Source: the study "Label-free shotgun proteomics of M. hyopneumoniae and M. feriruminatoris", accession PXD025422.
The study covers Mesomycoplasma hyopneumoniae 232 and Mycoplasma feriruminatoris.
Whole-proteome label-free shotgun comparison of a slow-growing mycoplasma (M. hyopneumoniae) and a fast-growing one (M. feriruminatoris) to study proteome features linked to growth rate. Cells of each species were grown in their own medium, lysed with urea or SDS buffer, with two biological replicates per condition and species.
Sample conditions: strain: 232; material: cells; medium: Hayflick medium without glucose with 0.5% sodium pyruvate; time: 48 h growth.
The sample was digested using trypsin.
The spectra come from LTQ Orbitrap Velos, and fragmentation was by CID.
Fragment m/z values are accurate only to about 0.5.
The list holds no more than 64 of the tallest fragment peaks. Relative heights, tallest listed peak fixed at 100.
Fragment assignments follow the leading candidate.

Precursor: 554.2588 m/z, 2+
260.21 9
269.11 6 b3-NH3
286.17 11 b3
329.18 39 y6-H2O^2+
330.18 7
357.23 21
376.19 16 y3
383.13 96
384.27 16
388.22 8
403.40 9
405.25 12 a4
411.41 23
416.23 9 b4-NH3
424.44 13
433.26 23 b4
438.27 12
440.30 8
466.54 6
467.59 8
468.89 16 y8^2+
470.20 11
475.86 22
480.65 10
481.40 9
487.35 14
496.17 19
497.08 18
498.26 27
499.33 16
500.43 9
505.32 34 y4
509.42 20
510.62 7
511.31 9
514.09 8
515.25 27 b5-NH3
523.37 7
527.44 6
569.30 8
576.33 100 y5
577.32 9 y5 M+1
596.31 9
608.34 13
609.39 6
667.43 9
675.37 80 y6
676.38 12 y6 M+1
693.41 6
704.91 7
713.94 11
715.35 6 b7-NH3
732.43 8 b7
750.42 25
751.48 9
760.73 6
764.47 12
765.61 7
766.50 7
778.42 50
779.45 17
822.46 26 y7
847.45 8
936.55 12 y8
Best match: GNNFVAENDK (secure)
Calculated monoisotopic mass: 1106.4993 Da; Mass error: +3.4 ppm; Source protein: Isoleucine--tRNA ligase (ileS, Q602B7); Position in protein: 217-226; Precursor neutral mass: 1106.503 Da